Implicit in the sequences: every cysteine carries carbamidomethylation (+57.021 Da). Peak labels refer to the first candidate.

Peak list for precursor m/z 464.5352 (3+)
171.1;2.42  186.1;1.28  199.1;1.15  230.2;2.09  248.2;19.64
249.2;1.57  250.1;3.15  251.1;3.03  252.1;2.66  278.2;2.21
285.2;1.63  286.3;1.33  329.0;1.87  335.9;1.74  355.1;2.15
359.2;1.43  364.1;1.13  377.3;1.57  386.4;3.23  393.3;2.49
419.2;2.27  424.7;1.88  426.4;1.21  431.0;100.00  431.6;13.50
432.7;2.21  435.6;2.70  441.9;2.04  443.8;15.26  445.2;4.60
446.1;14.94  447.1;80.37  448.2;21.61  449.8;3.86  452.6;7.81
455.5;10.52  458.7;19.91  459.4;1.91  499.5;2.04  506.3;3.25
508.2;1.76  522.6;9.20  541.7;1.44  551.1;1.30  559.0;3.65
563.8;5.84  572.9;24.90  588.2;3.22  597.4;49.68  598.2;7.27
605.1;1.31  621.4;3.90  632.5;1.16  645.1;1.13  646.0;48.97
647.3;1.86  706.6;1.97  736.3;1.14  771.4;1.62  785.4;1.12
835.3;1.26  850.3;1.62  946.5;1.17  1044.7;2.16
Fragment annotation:
| m/z | ion |
|---|---|
| 171.1 | a2 |
| 230.2 | y2-H2O |
| 248.2 | y2 |
| 386.4 | b7 2+ |
| 431.0 | y11 3+ |
| 443.8 | b8 2+ |
| 458.7 | p-H2O 3+ |
| 506.3 | y4 |
| 563.8 | b10-H2O 2+ |
| 572.9 | b10 2+ |
| 588.2 | y10-H2O 2+ |
| 597.4 | y10 2+ |
| 621.4 | y5 |
| 646.0 | y11 2+ |
Suggested sequence: TPGREDDDEETK [0.99]
Bond coverage: 5 of 11

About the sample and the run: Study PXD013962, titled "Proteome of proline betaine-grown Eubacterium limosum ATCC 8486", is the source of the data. This one is from Eubacterium limosum. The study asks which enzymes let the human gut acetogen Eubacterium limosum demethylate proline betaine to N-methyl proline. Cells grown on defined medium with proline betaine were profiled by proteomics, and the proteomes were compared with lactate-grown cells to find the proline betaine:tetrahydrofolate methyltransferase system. Recorded for this sample: strain: ATCC 8486; material: cells; medium: defined medium with 50 mM proline betaine; treatment: growth substrate proline betaine. Protease used: trypsin. The experiment used Orbitrap Fusion as its mass spectrometer. Fragment masses are of low resolution, good to about 0.5 m/z.